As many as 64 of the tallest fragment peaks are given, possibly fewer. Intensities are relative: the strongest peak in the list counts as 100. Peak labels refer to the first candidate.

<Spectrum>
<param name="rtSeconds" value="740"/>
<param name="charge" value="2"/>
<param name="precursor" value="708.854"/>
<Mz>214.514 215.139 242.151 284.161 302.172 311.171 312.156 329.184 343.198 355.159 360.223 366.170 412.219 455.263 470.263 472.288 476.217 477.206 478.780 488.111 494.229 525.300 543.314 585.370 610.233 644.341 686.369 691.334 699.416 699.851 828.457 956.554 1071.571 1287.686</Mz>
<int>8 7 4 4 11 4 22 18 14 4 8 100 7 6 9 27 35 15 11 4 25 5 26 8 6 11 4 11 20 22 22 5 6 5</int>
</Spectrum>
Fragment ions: 472.288 -> y3 +PK[Lactyl]R, 585.370 -> y4 +L, 699.416 -> y5 +N, 828.457 -> y6 +E, 956.554 -> y7 +K, 478.780 -> y7++, 1071.571 -> y8 +D, 455.263 -> y3-NH3, 470.263 -> y7-NH3++, 699.851 -> parent-H2O++, 525.300 -> int(NLPK[Lactyl])
First choice: ESEDKENLPK[Lactyl]R
Assignment confidence: 85%
Not ruled out: something else, probability 15%
Modified residues: lactylation on K10
Theoretical neutral mass: 1415.6892 Da
Species: Homo sapiens
Order not shown by the fragments: E1-E3, P9-R11

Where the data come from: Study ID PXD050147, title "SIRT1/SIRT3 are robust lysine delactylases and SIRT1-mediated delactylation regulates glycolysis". Origin (species): Homo sapiens. Recorded for this sample: strain: HepG2; material: cells; health: hepatoblastoma; genotype: SIRT1 knockout; extract: lysine lactylation peptide enrichment (pan anti-Kla). Peptides were generated by digestion with trypsin. How were the spectra acquired? On Q Exactive HF, using HCD.